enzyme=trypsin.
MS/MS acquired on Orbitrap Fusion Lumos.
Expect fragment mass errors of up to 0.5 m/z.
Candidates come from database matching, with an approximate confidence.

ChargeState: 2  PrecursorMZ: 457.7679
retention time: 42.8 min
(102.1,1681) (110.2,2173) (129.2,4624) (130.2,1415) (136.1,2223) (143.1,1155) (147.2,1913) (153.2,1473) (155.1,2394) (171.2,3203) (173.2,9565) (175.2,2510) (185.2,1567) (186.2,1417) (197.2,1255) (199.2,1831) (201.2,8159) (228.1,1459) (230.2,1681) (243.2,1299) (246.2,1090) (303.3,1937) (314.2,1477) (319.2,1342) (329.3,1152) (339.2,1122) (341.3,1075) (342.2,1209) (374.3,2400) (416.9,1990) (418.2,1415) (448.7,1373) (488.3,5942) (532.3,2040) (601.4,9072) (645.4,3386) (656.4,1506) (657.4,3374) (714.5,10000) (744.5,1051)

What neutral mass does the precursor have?
913.521 Da. Working: subtract the proton mass 1.00728 from the m/z, then multiply by 2.

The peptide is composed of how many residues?
A total of 9 residues.

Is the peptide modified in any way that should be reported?
No modifications to list.

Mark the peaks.
ion	m/z
y1 +K	147.2
y2 +V	246.2
y3 +G	303.3
y4 +A	374.3
y5 +N	488.3
y6 +L	601.4
y7 +I	714.5
b2 +AE	201.2
b3 +I	314.2
y1-H2O	129.2
y2-H2O	228.1
a2	173.2
prec-H2O++	448.7

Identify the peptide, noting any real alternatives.
AEILNAGVK (99%)

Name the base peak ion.
The peak at m/z 714.5 comes from y7, that is, the last 7 residues (ILNAGVK), charge 1+.

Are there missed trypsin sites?
Zero missed sites.

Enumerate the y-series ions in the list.
y1, y2, y3, y4, y5, y6 and y7.